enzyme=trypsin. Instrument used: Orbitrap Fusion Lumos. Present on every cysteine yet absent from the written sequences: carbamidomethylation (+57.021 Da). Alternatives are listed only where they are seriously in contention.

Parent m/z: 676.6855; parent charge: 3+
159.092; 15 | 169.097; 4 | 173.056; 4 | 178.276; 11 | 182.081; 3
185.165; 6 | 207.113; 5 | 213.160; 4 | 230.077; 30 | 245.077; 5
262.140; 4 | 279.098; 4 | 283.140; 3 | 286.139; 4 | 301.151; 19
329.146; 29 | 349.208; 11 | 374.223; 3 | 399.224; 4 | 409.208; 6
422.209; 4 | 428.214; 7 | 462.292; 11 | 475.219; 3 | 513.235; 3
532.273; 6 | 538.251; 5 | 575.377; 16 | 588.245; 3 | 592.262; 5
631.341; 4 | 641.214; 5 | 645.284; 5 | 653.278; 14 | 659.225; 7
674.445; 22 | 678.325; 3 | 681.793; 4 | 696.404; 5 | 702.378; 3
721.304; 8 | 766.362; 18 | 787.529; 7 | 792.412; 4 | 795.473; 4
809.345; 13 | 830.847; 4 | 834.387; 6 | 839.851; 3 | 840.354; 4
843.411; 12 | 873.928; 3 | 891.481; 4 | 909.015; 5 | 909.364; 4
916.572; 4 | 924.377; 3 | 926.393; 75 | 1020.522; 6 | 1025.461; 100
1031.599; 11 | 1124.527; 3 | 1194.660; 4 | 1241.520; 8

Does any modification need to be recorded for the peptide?
None to report.

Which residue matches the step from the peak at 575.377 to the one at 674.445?
The difference is 99.068, which corresponds to valine (V), residue mass 99.068.

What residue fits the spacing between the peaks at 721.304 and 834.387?
Here the gap is 113.083, a match for leucine or isoleucine (L/I) with its residue mass of 113.084.

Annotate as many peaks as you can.
349.208 = y3; 462.292 = y4; 575.377 = y5; 592.262 = b5; 674.445 = y6; 721.304 = b6; 787.529 = y7; 834.387 = b7; 916.572 = y8; 1031.599 = y9; 1194.660 = y10; 1241.520 = b10

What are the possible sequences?
YEEGIELYDEIVLITTK
Posterior probability: 0.99
Close rivals: n/a

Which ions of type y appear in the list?
y3, y4, y5, y6, y7, y8, y9 and y10.